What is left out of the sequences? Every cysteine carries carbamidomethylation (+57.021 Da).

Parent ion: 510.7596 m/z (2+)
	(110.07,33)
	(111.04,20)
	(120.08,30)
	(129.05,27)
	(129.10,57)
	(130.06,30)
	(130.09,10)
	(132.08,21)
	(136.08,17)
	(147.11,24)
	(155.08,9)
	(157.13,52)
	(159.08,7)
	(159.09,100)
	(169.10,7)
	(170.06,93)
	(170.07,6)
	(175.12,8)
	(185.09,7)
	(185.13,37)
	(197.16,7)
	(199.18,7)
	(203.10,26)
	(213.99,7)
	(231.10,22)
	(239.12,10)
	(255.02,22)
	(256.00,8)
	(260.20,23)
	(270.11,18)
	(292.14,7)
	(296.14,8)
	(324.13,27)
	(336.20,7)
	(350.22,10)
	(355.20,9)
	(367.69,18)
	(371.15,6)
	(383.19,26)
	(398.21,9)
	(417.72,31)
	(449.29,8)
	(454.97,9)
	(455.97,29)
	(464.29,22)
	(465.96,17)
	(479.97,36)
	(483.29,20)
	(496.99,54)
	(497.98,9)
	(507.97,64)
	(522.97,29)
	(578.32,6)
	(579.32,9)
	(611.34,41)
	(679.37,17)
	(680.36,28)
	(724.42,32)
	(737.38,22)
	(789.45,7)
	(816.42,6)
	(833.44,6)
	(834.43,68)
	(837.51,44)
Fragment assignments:
147.11 → y1+ +K
260.20 → y2+ +L
464.29 → y4+ +GF
579.32 → y5+ +D
680.36 → y6+ +T
737.38 → y7+ +G
834.43 → y8+ +P
417.72 → y8++
129.10 → y1-H2O+
130.09 → y1-NH3+
816.42 → y8-H2O+
371.15 → internal-PGTD
120.08 → Imm-F
159.09 → Imm-W
Best candidate: WPGTDGFLK
How sure: 0.99
Modified residues: none; Elemental formula: C49H69N11O13; Theoretical neutral mass: 1019.5076 Da; Precursor mass error: -2.9 ppm; Intensity explained: 29%; Backbone bonds with an ion: 7 of 8; Source protein: Zinc finger FYVE domain-containing protein 1 (ZFYVE1, Q9HBF4); Position in protein: 543-551; Protein's organism: Homo sapiens; Observed mass: 1019.505 Da

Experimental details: Derived from Homo sapiens. The spectra were recorded with HCD fragmentation.